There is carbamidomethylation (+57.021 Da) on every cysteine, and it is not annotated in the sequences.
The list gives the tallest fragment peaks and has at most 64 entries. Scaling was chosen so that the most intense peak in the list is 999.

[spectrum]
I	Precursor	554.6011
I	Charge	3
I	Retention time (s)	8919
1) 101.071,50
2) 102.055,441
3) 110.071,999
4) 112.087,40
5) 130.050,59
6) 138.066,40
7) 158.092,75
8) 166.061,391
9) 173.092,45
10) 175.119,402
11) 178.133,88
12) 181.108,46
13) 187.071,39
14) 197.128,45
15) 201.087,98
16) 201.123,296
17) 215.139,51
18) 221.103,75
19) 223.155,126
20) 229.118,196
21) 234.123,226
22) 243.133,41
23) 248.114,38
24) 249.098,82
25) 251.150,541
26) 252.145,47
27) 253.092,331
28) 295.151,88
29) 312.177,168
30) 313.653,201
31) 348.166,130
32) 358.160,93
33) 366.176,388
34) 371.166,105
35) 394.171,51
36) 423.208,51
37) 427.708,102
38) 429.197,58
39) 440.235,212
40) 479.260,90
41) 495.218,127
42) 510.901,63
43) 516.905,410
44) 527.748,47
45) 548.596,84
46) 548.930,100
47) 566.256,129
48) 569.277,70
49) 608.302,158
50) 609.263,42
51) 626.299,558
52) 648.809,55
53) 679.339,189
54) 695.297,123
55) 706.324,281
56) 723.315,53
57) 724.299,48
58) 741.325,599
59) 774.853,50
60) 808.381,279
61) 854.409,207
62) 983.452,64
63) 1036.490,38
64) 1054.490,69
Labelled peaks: 101.071 (imm. Q), 102.055 (imm. E), 110.071 (imm. H), 112.087 (imm. R-NH3), 158.092 (y_1-NH3), 173.092 (int. EA-CO), 175.119 (y_1), 187.071 (int. GE), 201.087 (int. EA), 201.123 (int. DL-CO), 215.139 (int. LE-CO), 223.155 (a_2), 229.118 (int. DL), 243.133 (int. LE), 251.150 (b_2), 253.092 (int. HD), 295.151 (y_2-NH3), 312.177 (y_2), 313.653 (y_5++), 348.166 (b_3-H2O), 358.160 (int. DLE), 366.176 (b_3), 371.166 (y_6++), 423.208 (y_3-NH3), 427.708 (y_7++), 429.197 (int. DLEA), 440.235 (y_3), 479.260 (b_4), 495.218 (int. HDLE), 516.905 (y_13+++), 527.748 (y_9++), 548.596 (p-H2O+++), 548.930 (p-H2O+++ M+1), 569.277 (y_4), 608.302 (b_5), 626.299 (y_5), 648.809 (y_11++), 679.339 (b_6), 706.324 (y_12++), 723.315 (y_6-H2O), 724.299 (y_6-NH3), 741.325 (y_6), 774.853 (y_13++), 808.381 (b_7), 854.409 (y_7), 983.452 (y_8), 1036.490 (b_9), 1054.490 (y_9)
Best match: IHDLEAELDGEQHR (0.99)
Molecular formula: C69H108N22O26; Measured neutral mass: 1660.781 Da

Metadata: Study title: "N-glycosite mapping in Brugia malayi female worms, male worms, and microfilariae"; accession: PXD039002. The sample originates from Brugia malayi. Sample details: material: whole worms; time: adult male; treatment: PNGase F deglycosylation in 18O water; extract: total tryptic peptides (no enrichment). The protein sample was treated with trypsin for digestion. Measured on Q Exactive.